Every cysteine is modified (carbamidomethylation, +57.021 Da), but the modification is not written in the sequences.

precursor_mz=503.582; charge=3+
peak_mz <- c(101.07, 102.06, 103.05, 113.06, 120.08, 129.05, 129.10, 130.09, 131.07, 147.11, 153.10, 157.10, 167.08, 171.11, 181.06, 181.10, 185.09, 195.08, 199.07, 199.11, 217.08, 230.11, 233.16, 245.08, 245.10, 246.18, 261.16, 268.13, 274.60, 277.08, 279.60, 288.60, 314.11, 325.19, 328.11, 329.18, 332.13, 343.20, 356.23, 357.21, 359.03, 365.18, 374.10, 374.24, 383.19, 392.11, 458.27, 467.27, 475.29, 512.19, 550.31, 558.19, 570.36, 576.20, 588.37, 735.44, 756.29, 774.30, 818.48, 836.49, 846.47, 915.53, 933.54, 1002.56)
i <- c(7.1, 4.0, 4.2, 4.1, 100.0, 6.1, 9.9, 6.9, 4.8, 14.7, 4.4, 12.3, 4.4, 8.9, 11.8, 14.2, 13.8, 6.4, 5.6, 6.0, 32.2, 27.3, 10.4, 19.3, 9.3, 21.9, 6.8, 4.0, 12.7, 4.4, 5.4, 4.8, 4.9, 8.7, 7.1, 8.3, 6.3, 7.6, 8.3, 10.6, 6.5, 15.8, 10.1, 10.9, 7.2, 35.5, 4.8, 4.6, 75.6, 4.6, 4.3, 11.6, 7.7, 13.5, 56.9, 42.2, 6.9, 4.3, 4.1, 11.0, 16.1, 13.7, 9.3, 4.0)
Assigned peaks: {"y1": 147.11, "y2": 246.18, "y3": 374.24, "y4": 475.29, "y5": 588.37, "y6": 735.44, "y7": 836.49, "y8": 933.54, "y8^2": 467.27, "b2": 245.08, "b3": 392.11, "b5": 576.20, "b7": 774.30, "y1-H2O": 129.10, "y1-NH3": 130.09, "y3-H2O": 356.23, "y3-NH3": 357.21, "y5-H2O": 570.36, "y7-H2O": 818.48, "y8-H2O": 915.53, "y9-H2O": 1002.56, "y10-H2O^2": 550.31, "b3-CH4SO": 328.11, "b3-H2O": 374.10, "b5-H2O": 558.19, "b7-H2O": 756.29, "a2": 217.08, "int(PS-CO)": 157.10, "int(PS-H2O)": 167.08, "int(PT-CO)": 171.11, "int(PT-H2O)": 181.10, "int(PS)": 185.09, "int(PT)": 199.11, "int(TQ)": 230.11, "int(FL-CO)": 233.16, "int(M[Oxidation]P)": 245.10, "int(FL)": 261.16, "int(EM[Oxidation])": 277.08, "int(M[Oxidation]PS-H2O)": 314.11, "int(LTQ-H2O)": 325.19, "int(TQV)": 329.18, "int(M[Oxidation]PS)": 332.13, "int(LTQ)": 343.20, "int(PSPT)": 383.19, "imm Q": 101.07, "imm E": 102.06, "imm F": 120.08}
Likeliest peptide: DEM[Oxidation]PSPTFLTQVK (secure, 99%)
Modifications: oxidation on M3 | Molecular formula: C66H105N15O23S | Calculated mass: 1507.7228 Da | Share of listed intensity explained: 86% | Bond coverage: 10 of 12 | Species: Homo sapiens | Measured neutral mass: 1507.724 Da | Order not fixed by the main ion series: D1-E2, P4-S5

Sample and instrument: Sample: Homo sapiens. Recorded for this sample: material: high density lipoprotein (HDL) particles; clinical group: healthy control; fraction: SCX salt step 10 mM; method: 2D SCX/RP LC-MS/MS, Q Exactive. Acquired with HCD fragmentation.